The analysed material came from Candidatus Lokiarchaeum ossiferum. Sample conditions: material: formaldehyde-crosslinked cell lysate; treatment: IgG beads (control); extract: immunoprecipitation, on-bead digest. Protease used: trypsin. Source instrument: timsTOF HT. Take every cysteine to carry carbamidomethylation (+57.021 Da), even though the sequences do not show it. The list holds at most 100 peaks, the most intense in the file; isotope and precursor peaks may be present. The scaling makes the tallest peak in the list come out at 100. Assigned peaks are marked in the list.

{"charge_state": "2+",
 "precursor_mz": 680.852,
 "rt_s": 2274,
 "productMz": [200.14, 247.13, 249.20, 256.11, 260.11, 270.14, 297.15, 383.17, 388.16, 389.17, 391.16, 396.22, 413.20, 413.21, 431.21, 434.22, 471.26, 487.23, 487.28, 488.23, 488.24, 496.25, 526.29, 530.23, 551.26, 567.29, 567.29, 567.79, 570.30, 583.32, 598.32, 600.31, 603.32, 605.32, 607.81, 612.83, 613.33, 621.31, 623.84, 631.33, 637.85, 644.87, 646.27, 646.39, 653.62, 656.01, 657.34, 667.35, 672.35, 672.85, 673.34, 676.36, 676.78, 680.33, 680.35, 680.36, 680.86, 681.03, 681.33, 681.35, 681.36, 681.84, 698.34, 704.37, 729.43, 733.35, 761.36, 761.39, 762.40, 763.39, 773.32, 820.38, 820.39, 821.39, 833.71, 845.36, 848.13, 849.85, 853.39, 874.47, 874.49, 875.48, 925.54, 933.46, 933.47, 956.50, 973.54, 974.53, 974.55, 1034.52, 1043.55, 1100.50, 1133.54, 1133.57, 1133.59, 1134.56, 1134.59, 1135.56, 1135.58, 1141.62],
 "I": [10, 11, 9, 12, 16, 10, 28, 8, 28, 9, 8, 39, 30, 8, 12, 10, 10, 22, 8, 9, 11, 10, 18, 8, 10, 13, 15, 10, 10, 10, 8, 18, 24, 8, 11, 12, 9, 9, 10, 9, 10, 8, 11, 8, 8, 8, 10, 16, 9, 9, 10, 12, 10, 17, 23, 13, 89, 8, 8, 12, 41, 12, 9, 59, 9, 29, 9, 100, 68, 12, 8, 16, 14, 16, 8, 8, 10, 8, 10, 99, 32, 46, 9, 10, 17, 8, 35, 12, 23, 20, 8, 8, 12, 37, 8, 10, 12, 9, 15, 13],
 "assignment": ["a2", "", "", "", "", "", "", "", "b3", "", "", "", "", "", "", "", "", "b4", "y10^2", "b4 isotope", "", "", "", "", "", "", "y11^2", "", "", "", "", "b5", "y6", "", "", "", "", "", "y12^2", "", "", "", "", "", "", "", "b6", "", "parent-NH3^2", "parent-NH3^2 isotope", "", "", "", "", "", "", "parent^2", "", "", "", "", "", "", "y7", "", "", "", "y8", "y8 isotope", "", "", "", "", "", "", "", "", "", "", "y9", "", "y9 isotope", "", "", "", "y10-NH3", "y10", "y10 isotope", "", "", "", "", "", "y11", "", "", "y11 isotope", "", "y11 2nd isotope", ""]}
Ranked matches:
1. NICVIGTGNLGSR - very strong
Elemental formula: C55H97N19O19S
Intensity explained: 44%
From protein: Gfo/Idh/MocA-like oxidoreductase N-terminal domain-containing protein (NEF87_004344, A0ABY6I026)
Residues: 4-16
Taxon: Candidatus Lokiarchaeum
Neutral mass: 1359.689 Da